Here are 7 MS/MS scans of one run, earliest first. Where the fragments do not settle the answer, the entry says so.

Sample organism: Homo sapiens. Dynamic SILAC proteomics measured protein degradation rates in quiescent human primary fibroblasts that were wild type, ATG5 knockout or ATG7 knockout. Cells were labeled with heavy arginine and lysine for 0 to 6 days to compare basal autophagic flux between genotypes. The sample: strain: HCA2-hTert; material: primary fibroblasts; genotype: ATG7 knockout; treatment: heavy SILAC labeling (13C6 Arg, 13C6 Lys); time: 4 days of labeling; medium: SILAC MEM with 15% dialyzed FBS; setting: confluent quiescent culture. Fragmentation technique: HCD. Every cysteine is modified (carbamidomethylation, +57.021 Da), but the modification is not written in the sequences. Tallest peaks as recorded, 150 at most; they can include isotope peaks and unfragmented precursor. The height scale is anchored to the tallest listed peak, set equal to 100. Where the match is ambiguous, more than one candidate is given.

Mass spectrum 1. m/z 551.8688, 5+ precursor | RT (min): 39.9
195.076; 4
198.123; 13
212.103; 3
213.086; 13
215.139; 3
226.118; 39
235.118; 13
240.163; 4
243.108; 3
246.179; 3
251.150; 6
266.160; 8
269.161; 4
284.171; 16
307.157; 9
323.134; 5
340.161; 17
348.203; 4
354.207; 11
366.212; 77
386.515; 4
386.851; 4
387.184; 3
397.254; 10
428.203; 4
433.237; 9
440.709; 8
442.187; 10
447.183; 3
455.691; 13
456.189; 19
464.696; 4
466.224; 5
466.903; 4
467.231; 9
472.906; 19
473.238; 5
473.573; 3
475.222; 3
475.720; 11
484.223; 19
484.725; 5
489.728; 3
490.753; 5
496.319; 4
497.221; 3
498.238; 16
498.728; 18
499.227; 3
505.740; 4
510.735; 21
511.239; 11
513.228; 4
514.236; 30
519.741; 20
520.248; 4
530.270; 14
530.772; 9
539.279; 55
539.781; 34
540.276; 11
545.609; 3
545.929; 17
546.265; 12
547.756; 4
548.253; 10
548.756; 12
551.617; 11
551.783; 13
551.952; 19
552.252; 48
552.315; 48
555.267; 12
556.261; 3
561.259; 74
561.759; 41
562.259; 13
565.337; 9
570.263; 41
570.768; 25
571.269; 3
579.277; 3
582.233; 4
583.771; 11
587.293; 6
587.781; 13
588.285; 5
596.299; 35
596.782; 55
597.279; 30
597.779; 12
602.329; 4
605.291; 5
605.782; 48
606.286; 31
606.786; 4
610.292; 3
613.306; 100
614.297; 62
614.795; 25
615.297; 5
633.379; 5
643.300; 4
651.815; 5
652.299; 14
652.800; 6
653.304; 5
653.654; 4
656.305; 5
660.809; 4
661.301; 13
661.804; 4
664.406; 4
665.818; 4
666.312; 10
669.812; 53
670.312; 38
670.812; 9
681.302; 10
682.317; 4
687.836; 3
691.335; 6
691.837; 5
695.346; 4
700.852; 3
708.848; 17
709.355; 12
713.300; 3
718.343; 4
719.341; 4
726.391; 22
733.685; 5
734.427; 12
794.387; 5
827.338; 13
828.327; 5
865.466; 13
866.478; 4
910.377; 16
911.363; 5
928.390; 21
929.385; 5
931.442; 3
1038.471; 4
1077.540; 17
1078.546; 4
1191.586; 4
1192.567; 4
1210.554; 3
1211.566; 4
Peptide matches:
1. GNFHVSTHSATAQPQNPDMTHVIHK picked at isotope +1 [0.90]
Mods: none; Intensity explained: 53%; Backbone bonds with an ion: 17 of 24; From protein: Endoplasmic reticulum-Golgi intermediate compartment protein 1 (ERGIC1, Q969X5)
Peak assignments:
m/z 561.259: b11-H2O++
m/z 539.279: y9++
m/z 596.782: b12-H2O++
m/z 669.812: b13++
m/z 605.782: b12++
m/z 561.759: b11-H2O++ 13C
m/z 570.263: b11++
m/z 226.118: internal-QP
m/z 670.312: b13++ 13C
m/z 596.299: y10++
m/z 539.781: y9++ 13C
m/z 606.286: b12++ 13C
m/z 597.279: b12-H2O++ 13C
m/z 570.768: b11++ 13C
m/z 510.735: b10-H2O++
m/z 519.741: b10++
m/z 484.223: b9++
m/z 472.906: y12+++
m/z 340.161: internal-PQN
m/z 1077.540: y9
m/z 708.848: y12++
m/z 284.171: y2
m/z 530.270: y9-H2O++
m/z 198.123: internal-QP-CO
m/z 587.781: y10-NH3++
m/z 213.086: internal-PD
m/z 865.466: y7
m/z 562.259: b11-H2O++ 13C2
m/z 661.301: b13-NH3++
m/z 555.267: b5
m/z 597.779: b12-H2O++ 13C2
m/z 734.427: y6
m/z 709.355: y12++ 13C
m/z 475.720: b9-H2O++ 13C
m/z 511.239: b10-H2O++ 13C
m/z 397.254: y3
m/z 681.302: internal-PDMTHV
m/z 530.772: y9-H2O++ 13C
m/z 670.812: b13++ 13C2
m/z 433.237: y7++
m/z 266.160: y2-H2O
m/z 440.709: b8++
m/z 251.150: internal-IH
m/z 587.293: y10-H2O++
m/z 484.725: b9++ 13C
m/z 651.815: y11-NH3++
m/z 633.379: y5
m/z 473.238: y12+++ 13C
m/z 490.753: y8++
m/z 588.285: y10-NH3++ 13C
m/z 1078.546: y9 13C
m/z 660.809: b13-H2O++
m/z 1038.471: b10
m/z 1191.586: y10
m/z 606.786: b12++ 13C2
m/z 718.343: b14++
m/z 661.804: b13-NH3++ 13C
m/z 582.233: internal-PDMTH
m/z 1211.566: b12 13C
m/z 496.319: y4
m/z 1210.554: b12
m/z 571.269: b11++ 13C2
m/z 243.108: internal-QN
m/z 212.103: internal-NP
m/z 475.222: b9-H2O++
m/z 473.573: y12+++ 13C2

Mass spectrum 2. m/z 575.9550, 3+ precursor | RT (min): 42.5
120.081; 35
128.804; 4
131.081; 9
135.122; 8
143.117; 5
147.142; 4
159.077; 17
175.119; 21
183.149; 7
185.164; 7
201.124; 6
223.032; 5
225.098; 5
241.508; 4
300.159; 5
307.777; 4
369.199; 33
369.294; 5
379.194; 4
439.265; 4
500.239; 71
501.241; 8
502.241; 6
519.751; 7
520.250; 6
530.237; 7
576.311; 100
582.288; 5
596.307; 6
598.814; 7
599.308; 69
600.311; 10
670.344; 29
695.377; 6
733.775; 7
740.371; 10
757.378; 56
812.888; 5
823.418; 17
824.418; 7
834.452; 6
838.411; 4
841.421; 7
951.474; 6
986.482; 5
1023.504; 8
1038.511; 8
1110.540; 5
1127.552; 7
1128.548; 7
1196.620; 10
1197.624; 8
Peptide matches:
1. TGFSHPLTQSAVMGHR [0.99]
Mods: none; Intensity explained: 70%; Backbone bonds with an ion: 10 of 15; From protein: Cytochrome b-245 chaperone 1 (CYBC1, Q9BQA9)
Peak assignments:
m/z 500.239: y4
m/z 599.308: y5
m/z 757.378: y7
m/z 120.081: imm(F)
m/z 369.199: y3
m/z 670.344: y6
m/z 175.119: y1
m/z 159.077: b2
m/z 823.418: b8-H2O
m/z 740.371: b7
m/z 1196.620: y11
m/z 600.311: y5 13C
m/z 131.081: a2
m/z 1197.624: y11 13C
m/z 1038.511: b10-H2O
m/z 501.241: y4 13C
m/z 1127.552: b11
m/z 519.751: b10-H2O++
m/z 598.814: y11++
m/z 1128.548: b11 13C
m/z 841.421: b8
m/z 530.237: b5
m/z 824.418: b8-H2O 13C
m/z 951.474: b9-H2O
m/z 520.250: b10-H2O++ 13C
m/z 502.241: a5
m/z 300.159: y5++
m/z 225.098: internal-SH
m/z 582.288: y5-NH3
m/z 986.482: y9
m/z 379.194: y7++

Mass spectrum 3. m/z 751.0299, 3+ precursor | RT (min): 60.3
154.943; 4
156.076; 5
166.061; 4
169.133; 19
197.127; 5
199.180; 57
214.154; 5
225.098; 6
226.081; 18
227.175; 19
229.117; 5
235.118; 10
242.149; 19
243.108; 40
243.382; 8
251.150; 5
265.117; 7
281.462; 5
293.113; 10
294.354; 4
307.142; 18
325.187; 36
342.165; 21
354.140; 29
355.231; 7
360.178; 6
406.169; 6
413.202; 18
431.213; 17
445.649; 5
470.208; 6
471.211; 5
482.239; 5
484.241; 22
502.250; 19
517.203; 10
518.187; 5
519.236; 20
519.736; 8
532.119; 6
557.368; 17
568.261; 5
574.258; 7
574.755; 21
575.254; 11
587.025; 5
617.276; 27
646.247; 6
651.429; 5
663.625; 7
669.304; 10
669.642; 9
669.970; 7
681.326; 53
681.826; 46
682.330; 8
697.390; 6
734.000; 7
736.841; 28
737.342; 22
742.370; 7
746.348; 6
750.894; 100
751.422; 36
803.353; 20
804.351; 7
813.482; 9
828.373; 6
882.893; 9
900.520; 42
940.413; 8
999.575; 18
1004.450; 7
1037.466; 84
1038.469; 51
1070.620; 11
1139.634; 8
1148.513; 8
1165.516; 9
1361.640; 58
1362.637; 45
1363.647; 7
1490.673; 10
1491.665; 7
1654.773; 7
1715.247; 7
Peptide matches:
1. LLQNQYEPVQPHWFYCK picked at isotope +1 [0.35]
2. LLQN[+0.9840]QYEPVQPHWFYCK [0.30]
3. LLQNQ[+0.9840]YEPVQPHWFYCK [0.20]
From protein: SEC23-interacting protein (SEC23IP, Q9Y6Y8)
Peak assignments under the best match:
m/z 1037.466: y7
m/z 1361.640: y10
m/z 199.180: a2
m/z 681.326: y10++
m/z 1038.469: y7 13C
m/z 681.826: y10++ 13C
m/z 1362.637: y10 13C
m/z 243.108: internal-QN
m/z 325.187: internal-PVQ
m/z 736.841: y11-H2O++
m/z 617.276: y4
m/z 737.342: y11-H2O++ 13C
m/z 574.755: y8-NH3++
m/z 803.353: y5
m/z 519.236: y7++
m/z 227.175: b2
m/z 169.133: internal-PV-CO
m/z 242.149: internal-LQ
m/z 307.142: y2
m/z 575.254: y8-NH3++ 13C
m/z 235.118: internal-PH
m/z 293.113: internal-YE
m/z 1490.673: y11
m/z 882.893: y13-NH3++
m/z 1165.516: y8
m/z 1148.513: y8-NH3
m/z 519.736: y7++ 13C
m/z 682.330: y10++ 13C2
m/z 940.413: y6
m/z 804.351: y5 13C
m/z 1491.665: y11 13C
m/z 265.117: internal-YE-CO
m/z 355.231: b3
m/z 1363.647: y10 13C2
m/z 406.169: internal-NQY
m/z 470.208: y3
m/z 568.261: internal-PHWF
m/z 471.211: internal-HWF
m/z 214.154: internal-LQ-CO
m/z 197.127: internal-PV

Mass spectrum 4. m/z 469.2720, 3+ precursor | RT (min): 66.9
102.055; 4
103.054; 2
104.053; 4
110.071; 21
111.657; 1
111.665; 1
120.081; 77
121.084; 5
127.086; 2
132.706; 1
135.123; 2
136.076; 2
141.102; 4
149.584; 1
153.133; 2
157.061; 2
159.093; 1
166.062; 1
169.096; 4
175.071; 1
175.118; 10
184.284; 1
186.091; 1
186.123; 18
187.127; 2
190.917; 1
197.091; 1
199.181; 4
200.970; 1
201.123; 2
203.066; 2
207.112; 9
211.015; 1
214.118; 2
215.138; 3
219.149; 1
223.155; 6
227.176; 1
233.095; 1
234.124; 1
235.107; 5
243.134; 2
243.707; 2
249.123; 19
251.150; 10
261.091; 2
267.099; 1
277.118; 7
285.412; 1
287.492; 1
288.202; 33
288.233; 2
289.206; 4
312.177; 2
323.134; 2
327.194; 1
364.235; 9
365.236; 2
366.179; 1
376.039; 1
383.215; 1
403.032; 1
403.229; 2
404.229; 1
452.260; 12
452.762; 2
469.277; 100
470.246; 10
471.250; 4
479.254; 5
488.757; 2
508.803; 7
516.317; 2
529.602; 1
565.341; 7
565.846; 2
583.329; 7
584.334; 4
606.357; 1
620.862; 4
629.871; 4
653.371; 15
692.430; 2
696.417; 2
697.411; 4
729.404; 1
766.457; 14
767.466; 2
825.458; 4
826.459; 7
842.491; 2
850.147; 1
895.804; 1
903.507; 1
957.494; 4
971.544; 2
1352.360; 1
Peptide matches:
1. FELLHLHLDLR [0.99]
Mods: none; Intensity explained: 53%; Backbone bonds with an ion: 10 of 10; From protein: Aminopeptidase B (RNPEP, Q9H4A4)
Peak assignments:
m/z 120.081: imm(F)
m/z 288.202: y2
m/z 110.071: imm(H)
m/z 249.123: a2
m/z 653.371: y5
m/z 766.457: y6
m/z 452.260: y7++
m/z 251.150: internal-LH
m/z 175.118: y1
m/z 364.235: internal-LLH
m/z 277.118: b2
m/z 565.341: y9++
m/z 508.803: y8++
m/z 223.155: internal-LH-CO
m/z 121.084: imm(F) 13C
m/z 620.862: y10-H2O++
m/z 629.871: y10++
m/z 102.055: imm(E)
m/z 199.181: internal-LL-CO
m/z 289.206: y2 13C
m/z 215.138: internal-EL-CO
m/z 516.317: y4
m/z 403.229: y3
m/z 452.762: y7++ 13C
m/z 365.236: internal-LLH 13C
m/z 565.846: y9++ 13C
m/z 243.134: internal-EL
m/z 767.466: y6 13C
m/z 903.507: y7
m/z 404.229: y3 13C
m/z 366.179: internal-HLD
m/z 327.194: y5++
m/z 227.176: internal-LL

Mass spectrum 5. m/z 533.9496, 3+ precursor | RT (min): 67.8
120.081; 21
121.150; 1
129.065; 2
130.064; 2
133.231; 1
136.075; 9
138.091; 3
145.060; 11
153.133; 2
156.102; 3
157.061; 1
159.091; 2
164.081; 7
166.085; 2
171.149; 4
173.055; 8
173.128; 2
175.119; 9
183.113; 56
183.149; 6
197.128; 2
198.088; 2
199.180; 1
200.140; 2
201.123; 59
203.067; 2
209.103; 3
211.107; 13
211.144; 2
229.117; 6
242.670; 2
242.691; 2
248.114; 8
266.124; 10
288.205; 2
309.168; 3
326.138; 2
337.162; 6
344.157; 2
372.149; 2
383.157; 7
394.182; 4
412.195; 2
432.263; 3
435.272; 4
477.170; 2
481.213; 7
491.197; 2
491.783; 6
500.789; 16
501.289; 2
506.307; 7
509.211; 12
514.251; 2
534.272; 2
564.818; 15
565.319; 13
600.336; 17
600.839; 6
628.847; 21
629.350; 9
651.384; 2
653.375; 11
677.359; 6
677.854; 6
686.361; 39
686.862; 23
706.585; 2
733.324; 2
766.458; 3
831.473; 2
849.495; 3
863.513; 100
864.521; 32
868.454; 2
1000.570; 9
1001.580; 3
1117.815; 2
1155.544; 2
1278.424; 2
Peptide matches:
1. EVN[+0.9840]GAGAHPLFAFLR [0.99]
Mods: deamidation on N3; Intensity explained: 73%; Backbone bonds with an ion: 12 of 14; From protein: Glutathione peroxidase 1 (GPX1, P07203)
Peak assignments:
m/z 863.513: y7
m/z 201.123: a2
m/z 686.361: y13++
m/z 864.521: y7 13C
m/z 686.862: y13++ 13C
m/z 628.847: y12++
m/z 120.081: imm(F)
m/z 600.336: y11++
m/z 500.789: y8++
m/z 564.818: y10++
m/z 565.319: y10++ 13C
m/z 211.107: b2-H2O
m/z 145.060: internal-N[+0.9840]G-CO
m/z 653.375: y5
m/z 266.124: internal-GAH
m/z 629.350: y12++ 13C
m/z 175.119: y1
m/z 1000.570: y8
m/z 173.055: internal-N[+0.9840]G
m/z 383.157: b4-H2O
m/z 506.307: y4
m/z 600.839: y11++ 13C
m/z 183.149: internal-PL-CO
m/z 229.117: b2
m/z 337.162: internal-AGAH
m/z 677.854: y13-NH3++
m/z 435.272: y3
m/z 432.263: y7++
m/z 766.458: y6
m/z 209.103: internal-AH
m/z 1001.580: y8 13C
m/z 288.205: y2
m/z 211.144: internal-PL
m/z 129.065: internal-GA
m/z 501.289: y8++ 13C

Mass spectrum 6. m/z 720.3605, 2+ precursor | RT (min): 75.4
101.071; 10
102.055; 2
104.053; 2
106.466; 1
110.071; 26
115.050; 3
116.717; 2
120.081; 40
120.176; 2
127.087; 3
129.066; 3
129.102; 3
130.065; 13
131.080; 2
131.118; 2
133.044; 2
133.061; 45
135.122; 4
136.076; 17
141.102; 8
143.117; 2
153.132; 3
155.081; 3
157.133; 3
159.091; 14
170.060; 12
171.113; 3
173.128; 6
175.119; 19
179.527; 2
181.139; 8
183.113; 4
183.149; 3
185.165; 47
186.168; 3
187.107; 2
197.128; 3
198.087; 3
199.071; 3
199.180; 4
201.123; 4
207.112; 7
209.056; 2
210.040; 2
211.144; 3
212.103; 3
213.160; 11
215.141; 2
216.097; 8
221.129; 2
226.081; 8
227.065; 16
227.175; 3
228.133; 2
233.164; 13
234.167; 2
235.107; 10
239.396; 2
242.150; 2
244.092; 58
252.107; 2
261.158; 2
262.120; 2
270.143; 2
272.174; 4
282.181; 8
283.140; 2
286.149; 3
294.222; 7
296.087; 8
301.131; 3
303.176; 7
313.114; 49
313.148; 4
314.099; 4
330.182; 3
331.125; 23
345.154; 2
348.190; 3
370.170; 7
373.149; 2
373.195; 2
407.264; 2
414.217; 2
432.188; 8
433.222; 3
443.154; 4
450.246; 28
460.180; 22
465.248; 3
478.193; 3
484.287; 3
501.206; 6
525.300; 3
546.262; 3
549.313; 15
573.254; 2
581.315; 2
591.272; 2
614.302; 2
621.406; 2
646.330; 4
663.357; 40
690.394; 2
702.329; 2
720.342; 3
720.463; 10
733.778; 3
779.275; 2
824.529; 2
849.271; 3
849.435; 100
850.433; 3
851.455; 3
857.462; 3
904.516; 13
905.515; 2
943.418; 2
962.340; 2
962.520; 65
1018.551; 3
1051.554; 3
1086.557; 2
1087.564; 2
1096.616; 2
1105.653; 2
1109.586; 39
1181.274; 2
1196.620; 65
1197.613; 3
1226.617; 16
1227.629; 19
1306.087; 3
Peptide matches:
1. DQSFLWNVFQR [0.99]
Mods: none; Intensity explained: 58%; Backbone bonds with an ion: 9 of 10; From protein: Programmed cell death protein 6 (PDCD6, O75340)
Peak assignments:
m/z 849.435: y6
m/z 962.520: y7
m/z 1196.620: y9
m/z 244.092: b2
m/z 313.114: b3-H2O
m/z 120.081: imm(F)
m/z 663.357: y5
m/z 1109.586: y8
m/z 450.246: y3
m/z 331.125: b3
m/z 460.180: b4-H2O
m/z 175.119: y1
m/z 227.065: b2-NH3
m/z 549.313: y4
m/z 159.091: imm(W)
m/z 233.164: internal-FL-CO
m/z 235.107: internal-SF
m/z 101.071: imm(Q)
m/z 216.097: a2
m/z 226.081: b2-H2O
m/z 303.176: y2
m/z 207.112: internal-SF-CO
m/z 646.330: y5-NH3
m/z 314.099: b3-NH3
m/z 478.193: b4
m/z 433.222: y3-NH3
m/z 348.190: internal-SFL
m/z 286.149: y2-NH3
m/z 301.131: internal-WN
m/z 330.182: internal-SFL-H2O
m/z 850.433: y6 13C
m/z 591.272: b5
m/z 261.158: internal-FL
m/z 414.217: internal-LWN
m/z 234.167: internal-FL-CO 13C

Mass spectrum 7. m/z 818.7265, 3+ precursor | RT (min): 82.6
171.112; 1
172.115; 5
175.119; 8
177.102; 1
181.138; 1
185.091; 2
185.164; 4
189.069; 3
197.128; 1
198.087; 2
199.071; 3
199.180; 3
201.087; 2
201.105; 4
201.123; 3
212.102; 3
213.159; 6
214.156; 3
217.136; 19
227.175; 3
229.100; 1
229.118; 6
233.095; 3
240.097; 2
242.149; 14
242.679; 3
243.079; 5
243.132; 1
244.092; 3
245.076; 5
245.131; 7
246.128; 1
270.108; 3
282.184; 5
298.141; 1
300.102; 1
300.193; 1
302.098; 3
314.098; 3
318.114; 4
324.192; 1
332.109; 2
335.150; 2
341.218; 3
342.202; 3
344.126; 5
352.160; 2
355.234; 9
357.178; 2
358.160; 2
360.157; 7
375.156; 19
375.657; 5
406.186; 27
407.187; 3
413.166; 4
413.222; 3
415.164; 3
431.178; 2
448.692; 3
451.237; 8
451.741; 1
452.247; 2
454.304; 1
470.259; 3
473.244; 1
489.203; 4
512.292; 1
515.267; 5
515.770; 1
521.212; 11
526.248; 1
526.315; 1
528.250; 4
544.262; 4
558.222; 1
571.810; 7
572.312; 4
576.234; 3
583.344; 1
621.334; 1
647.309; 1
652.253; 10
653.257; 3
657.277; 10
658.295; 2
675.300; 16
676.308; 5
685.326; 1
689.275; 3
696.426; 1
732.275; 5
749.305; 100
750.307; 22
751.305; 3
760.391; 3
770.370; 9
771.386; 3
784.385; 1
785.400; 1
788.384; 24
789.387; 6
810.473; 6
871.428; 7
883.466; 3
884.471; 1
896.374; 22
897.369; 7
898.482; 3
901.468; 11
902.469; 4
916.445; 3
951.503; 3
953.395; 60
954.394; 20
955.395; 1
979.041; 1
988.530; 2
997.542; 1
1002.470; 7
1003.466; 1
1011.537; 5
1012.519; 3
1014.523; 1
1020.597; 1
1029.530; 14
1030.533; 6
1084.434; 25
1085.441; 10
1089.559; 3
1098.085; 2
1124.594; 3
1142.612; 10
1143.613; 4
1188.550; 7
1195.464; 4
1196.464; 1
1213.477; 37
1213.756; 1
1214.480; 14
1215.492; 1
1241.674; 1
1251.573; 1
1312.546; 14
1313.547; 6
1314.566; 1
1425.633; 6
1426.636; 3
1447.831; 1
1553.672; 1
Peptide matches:
1. MLDESVIIQLVEMGFPMDACR [0.99]
Mods: only the fixed ones; Intensity explained: 78%; Backbone bonds with an ion: 19 of 20; From protein: Ubiquitin carboxyl-terminal hydrolase 5 (USP5, P45974)
Peak assignments:
m/z 749.305: y6
m/z 953.395: y8
m/z 1213.477: y10
m/z 406.186: y3
m/z 1084.434: y9
m/z 788.384: b7
m/z 896.374: y7
m/z 750.307: y6 13C
m/z 954.394: y8 13C
m/z 375.156: y6++
m/z 217.136: a2
m/z 675.300: b6
m/z 242.149: internal-IQ
m/z 1029.530: b9
m/z 1312.546: y11
m/z 1214.480: y10 13C
m/z 521.212: y4
m/z 901.468: b8
m/z 652.253: y5
m/z 1085.441: y9 13C
m/z 1142.612: b10
m/z 355.234: internal-IIQ
m/z 770.370: b7-H2O
m/z 175.119: y1
m/z 245.131: b2
m/z 360.157: b3
m/z 213.159: internal-VI
m/z 229.118: internal-LD
m/z 1030.533: b9 13C
m/z 1425.633: y12
m/z 1313.547: y11 13C
m/z 789.387: b7 13C
m/z 732.275: y6-NH3
m/z 375.657: y6++ 13C
m/z 245.076: internal-DE
m/z 676.308: b6 13C
m/z 344.126: internal-PMD
m/z 185.164: internal-VI-CO
m/z 489.203: b4
m/z 902.469: b8 13C
m/z 1143.613: b10 13C
m/z 1195.464: y10-H2O
m/z 318.114: y5-NH3++
m/z 201.105: internal-PM-CO
m/z 201.123: internal-LD-CO
m/z 314.098: internal-DES-H2O
m/z 1124.594: b10-H2O
m/z 341.218: internal-QLV
m/z 751.305: y6 13C2
m/z 883.466: b8-H2O
m/z 415.164: internal-PMDA
m/z 227.175: internal-II
m/z 448.692: y7++
m/z 199.180: internal-II-CO
m/z 214.156: internal-IQ-CO
m/z 189.069: internal-MG
m/z 1426.636: y12 13C
m/z 760.391: a7
m/z 342.202: internal-LVE
m/z 470.259: internal-QLVE
m/z 653.257: y5 13C
m/z 407.187: y3 13C
m/z 576.234: b5
m/z 358.160: internal-LDE
m/z 335.150: y2
m/z 431.178: internal-DESV
m/z 332.109: internal-DES
m/z 1196.464: y10-H2O 13C
m/z 558.222: b5-H2O
m/z 473.244: internal-LVEM
m/z 229.100: internal-PM
m/z 1215.492: y10 13C2
m/z 955.395: y8 13C2
m/z 454.304: internal-VIIQ
m/z 884.471: b8-H2O 13C
m/z 300.193: internal-SVI
m/z 1241.674: b11
m/z 647.309: a6
m/z 324.192: internal-LVE-H2O